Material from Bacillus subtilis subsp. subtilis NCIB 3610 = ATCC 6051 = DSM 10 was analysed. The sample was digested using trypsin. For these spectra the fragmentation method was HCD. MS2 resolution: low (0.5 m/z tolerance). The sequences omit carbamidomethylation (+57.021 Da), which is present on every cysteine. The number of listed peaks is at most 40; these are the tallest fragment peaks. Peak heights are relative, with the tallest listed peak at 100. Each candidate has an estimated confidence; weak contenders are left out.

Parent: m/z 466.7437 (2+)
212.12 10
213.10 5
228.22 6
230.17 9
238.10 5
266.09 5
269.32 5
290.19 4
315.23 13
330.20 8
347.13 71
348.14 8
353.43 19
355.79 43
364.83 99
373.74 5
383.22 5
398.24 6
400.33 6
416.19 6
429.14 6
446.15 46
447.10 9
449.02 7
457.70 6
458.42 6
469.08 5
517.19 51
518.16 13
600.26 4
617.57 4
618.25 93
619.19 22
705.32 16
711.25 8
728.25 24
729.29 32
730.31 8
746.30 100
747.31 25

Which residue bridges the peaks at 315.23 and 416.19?
A gap of 100.96 fits threonine (T), residue mass 101.05.

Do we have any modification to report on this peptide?
Modifications to report: none.

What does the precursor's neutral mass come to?
Neutral mass: 931.473 Da; formula: (m/z − 1.00728) × 2.

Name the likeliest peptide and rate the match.
SVQTAVGDR, 99%

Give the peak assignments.
* 290.19 = y2
* 347.13 = y3
* 446.15 = y4
* 517.19 = y5
* 618.25 = y6
* 746.30 = y7
* 373.74 = y7²⁺
* 315.23 = b3
* 416.19 = b4
* 429.14 = y4-NH3
* 600.26 = y6-H2O
* 728.25 = y7-H2O
* 729.29 = y7-NH3
* 398.24 = b4-H2O
* 469.08 = b5-H2O
* 457.70 = precursor-H2O²⁺
* 447.10 = y4+i
* 518.16 = y5+i
* 619.19 = y6+i
* 747.31 = y7+i

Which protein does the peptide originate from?
Phosphoglucosamine mutase (glmM, O34824), residues 301 to 309.